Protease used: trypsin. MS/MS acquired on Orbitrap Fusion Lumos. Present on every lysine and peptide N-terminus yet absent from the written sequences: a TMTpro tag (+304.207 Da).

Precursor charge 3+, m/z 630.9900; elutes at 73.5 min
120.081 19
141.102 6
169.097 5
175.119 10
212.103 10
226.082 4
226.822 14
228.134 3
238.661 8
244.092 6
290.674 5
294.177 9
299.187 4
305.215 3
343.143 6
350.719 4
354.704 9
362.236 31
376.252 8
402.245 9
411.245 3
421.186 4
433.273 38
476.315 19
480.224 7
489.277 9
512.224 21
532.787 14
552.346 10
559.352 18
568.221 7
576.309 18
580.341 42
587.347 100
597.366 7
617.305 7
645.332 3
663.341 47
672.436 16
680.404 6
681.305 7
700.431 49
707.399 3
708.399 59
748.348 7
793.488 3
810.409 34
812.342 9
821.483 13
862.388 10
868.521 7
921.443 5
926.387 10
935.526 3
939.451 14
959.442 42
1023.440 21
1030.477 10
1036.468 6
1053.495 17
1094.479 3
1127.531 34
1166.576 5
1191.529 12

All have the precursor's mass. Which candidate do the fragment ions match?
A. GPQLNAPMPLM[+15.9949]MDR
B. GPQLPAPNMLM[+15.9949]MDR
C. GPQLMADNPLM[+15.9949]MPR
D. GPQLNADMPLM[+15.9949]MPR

B, that is, GPQLPAPNMLM[+15.9949]MDR. Matches among the b and y ions: 8 for A, 14 for B, 6 for C and 6 for D.

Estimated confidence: probable
Lower-ranked matches: GPQLPAPNMLMM[+15.9949]DR: outside chance
Fragment matches for the first candidate:
175.119 → y1
421.186 → y3
568.221 → y4
681.305 → y5
812.342 → y6
926.387 → y7
1023.440 → y8
512.224 → y8²⁺
1094.479 → y9
1191.529 → y10
362.236 → b1
587.347 → b3
700.431 → b4
868.521 → b6
617.305 → y5-CH4SO
748.348 → y6-CH4SO
862.388 → y7-CH4SO
959.442 → y8-CH4SO
480.224 → y8-CH4SO²⁺
1030.477 → y9-CH4SO
1127.531 → y10-CH4SO
559.352 → a3
672.436 → a4
343.143 → int PNM
305.215 → intact tag